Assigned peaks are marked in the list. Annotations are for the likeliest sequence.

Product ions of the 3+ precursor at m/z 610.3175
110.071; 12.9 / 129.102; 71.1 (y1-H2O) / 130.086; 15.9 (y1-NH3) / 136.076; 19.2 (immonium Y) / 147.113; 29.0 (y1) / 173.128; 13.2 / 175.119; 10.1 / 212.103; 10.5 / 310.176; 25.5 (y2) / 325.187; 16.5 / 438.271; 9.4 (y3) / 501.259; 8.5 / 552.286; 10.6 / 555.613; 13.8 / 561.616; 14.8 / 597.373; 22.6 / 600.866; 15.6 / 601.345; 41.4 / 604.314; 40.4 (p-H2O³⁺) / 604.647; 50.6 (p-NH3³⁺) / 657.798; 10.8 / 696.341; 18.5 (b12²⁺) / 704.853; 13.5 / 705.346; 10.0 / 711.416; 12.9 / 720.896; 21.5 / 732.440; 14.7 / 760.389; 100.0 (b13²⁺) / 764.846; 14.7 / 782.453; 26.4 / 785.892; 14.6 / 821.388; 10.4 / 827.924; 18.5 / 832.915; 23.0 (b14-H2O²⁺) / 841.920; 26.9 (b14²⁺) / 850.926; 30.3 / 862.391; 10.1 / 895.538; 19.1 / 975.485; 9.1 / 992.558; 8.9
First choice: IRFAEMAREDATKYK
Reliability: 60%

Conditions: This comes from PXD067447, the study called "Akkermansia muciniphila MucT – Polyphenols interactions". This sample is of Akkermansia muciniphila ATCC BAA-835 origin. Experimental condition: strain: MucT (ATCC BAA-835); material: cells; medium: basal medium; treatment: vehicle control; time: 21 h. The proteins underwent trypsin digestion. These are HCD spectra acquired on Orbitrap Exploris 480.